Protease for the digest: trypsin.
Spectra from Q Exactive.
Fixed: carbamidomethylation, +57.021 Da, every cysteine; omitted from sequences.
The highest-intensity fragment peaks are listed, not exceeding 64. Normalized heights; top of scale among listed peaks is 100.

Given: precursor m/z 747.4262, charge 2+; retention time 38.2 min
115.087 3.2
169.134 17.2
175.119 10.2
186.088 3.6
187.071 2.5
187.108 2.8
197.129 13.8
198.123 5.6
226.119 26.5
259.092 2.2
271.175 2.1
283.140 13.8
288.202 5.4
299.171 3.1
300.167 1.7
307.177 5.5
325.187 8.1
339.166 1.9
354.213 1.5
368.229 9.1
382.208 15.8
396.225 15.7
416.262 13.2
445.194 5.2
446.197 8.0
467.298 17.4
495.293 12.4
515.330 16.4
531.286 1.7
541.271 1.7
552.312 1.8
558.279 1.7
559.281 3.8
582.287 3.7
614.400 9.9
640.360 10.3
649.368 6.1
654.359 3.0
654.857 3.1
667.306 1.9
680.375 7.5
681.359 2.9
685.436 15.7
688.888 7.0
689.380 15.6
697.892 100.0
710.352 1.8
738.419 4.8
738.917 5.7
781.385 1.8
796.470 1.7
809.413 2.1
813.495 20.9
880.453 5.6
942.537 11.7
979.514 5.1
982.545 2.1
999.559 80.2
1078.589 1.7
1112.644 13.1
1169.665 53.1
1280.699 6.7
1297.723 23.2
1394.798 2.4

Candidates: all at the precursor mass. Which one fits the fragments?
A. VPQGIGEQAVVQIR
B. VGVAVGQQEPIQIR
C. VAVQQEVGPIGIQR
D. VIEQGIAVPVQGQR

Answer: A
The number of matched b and y ions is 24 for A, 6 for B, 5 for C and 4 for D.

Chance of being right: 99%
What each peak is: a2 (169.134), y1 (175.119), int(QG) (186.088), int(GE) (187.071), b2 (197.129), int(PQ-CO) (198.123), int(PQ) (226.119), y2-NH3 (271.175), int(PQG) (283.140), y2 (288.202), int(QGI) (299.171), b3-H2O (307.177), b3 (325.187), a4 (354.213), b4 (382.208), int(PQGI) (396.225), y3 (416.262), a5 (467.298), b5 (495.293), y4 (515.330), b6 (552.312), int(PQGIGE) (582.287), y5 (614.400), y12-H2O 2+ (640.360), y12 2+ (649.368), b7 (681.359), y6 (685.436), y13-H2O 2+ (688.888), y13-NH3 2+ (689.380), y13 2+ (697.892), p-H2O 2+ (738.419), p-NH3 2+ (738.917), y7-NH3 (796.470), b8 (809.413), y7 (813.495), b9 (880.453), y8 (942.537), b10 (979.514), y9 (999.559), b11 (1078.589), y10 (1112.644), y11 (1169.665), y12-NH3 (1280.699), y12 (1297.723)